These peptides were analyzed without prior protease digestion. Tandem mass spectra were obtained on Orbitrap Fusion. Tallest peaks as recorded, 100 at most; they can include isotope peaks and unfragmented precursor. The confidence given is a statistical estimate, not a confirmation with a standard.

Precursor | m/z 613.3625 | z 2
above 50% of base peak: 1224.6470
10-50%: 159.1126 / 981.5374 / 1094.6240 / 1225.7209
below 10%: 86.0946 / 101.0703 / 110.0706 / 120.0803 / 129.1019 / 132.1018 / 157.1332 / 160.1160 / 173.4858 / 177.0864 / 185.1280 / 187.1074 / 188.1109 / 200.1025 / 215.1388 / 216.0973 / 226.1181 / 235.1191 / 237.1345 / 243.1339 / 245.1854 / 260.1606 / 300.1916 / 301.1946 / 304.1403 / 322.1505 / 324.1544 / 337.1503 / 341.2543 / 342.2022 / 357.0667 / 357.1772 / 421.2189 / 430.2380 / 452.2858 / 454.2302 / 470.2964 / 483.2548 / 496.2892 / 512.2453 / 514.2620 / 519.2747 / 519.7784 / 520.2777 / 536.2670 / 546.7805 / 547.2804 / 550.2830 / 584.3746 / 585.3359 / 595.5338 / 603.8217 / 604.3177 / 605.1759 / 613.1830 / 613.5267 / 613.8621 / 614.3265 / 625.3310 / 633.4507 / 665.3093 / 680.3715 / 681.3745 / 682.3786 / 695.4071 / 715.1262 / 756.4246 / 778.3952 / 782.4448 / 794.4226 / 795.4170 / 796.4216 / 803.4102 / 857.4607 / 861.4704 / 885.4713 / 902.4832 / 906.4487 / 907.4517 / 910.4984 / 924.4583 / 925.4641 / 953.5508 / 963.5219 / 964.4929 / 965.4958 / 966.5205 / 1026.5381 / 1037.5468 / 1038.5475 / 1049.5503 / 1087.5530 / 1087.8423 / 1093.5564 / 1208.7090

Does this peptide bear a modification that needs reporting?
The answer is no.

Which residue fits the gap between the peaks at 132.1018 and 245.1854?
For a gap of 113.0836, the match is leucine or isoleucine (L/I), with residue mass 113.0841.

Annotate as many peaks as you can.
132.1018 -> y1 +L; 245.1854 -> y2 +L; 756.4246 -> y7; 885.4713 -> y8 +E; 341.2543 -> b3 +KLV; 470.2964 -> b4 +E; 695.4071 -> b6 +PQ; 782.4448 -> b7 +S; 910.4984 -> b8 +Q; 981.5374 -> b9 +A; 1094.6240 -> b10 +L; 966.5205 -> y9-H2O; 452.2858 -> b4-H2O; 963.5219 -> b9-H2O; 1225.7209 -> parent; 342.2022 -> int LVE; 454.2302 -> int VEPQ; 512.2453 -> int PQSQA; 625.3310 -> int PQSQAL; 86.0946 -> imm. L/I; 101.0703 -> imm. Q

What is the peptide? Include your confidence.
- KLVEPQSQALL, probability 0.99
Likely interfering peptide: AQQPHIAGVFSA (2+, m/z 613.32): 177.0864 -> y2; 200.1025 -> b2; 324.1544 -> y3; 803.4102 -> b8; 902.4832 -> b9; 1026.5381 -> y10; 1049.5503 -> b10